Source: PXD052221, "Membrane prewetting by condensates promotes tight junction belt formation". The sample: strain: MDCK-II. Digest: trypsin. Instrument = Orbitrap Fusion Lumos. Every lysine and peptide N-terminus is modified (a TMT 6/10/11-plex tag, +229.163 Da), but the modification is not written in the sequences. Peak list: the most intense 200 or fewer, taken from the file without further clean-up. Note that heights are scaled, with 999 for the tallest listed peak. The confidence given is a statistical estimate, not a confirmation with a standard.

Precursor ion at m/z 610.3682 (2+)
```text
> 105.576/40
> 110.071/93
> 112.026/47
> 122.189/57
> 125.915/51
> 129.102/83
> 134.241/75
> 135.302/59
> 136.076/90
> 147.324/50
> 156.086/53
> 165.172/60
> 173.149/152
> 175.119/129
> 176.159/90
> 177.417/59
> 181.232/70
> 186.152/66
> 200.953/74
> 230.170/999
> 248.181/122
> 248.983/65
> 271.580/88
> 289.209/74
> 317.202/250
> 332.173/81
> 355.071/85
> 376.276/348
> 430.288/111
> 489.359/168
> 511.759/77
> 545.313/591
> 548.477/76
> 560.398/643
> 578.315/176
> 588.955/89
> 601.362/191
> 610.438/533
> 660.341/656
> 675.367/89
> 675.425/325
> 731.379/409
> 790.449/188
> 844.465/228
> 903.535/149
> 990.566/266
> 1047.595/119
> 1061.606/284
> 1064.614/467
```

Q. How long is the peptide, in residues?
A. It contains 7 residues.

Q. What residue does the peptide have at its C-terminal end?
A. Lysine (K)

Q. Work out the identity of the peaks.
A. y1 376.276 | y2 489.359 | y3 560.398 | y4 675.425 | y5 790.449 | y6 903.535 | b1 317.202 | b2 430.288 | b3 545.313 | b4 660.341 | b5 731.379 | b6 844.465 | a1 289.209 | prec-H2O^2 601.362 | intact tag 230.170

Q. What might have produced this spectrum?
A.
1. SLDDALK (very strong)

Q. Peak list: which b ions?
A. b1, b2, b3, b4, b5 and b6.